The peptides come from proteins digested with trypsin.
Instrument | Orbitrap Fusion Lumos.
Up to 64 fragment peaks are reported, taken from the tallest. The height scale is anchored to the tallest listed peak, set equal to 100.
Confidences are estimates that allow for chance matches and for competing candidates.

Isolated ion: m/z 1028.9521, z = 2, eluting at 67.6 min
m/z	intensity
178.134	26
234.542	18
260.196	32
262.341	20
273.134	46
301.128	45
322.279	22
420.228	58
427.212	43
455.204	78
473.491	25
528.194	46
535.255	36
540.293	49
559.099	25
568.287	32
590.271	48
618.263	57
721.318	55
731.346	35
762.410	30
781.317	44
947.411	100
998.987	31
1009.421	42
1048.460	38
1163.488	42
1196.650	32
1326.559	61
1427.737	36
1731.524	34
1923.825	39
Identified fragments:
  260.196 y2 +LK
  420.228 y3 +C(cam)
  535.255 y4 +D
  721.318 y6 +GE
  947.411 y8 +PE
  1048.460 y9 +T
  1163.488 y10 +D
  1326.559 y11 +Y
  568.287 b5
  731.346 b6 +Y
  540.293 a5
  455.204 internal PGYH
  528.194 internal PEGED
  618.263 internal PGYHY
Hits:
- IPGYHYYDTPEGEDC(cam)LK | 99%
Modified residues: carbamidomethylation on C15
Calculated mass: 2055.8884 Da
Mass error: +0.6 ppm
Matched intensity: 54%
Measured neutral mass: 2055.890 Da
Residues the ladder does not order: I1-H5, P10-E11, G12-E13, L16-K17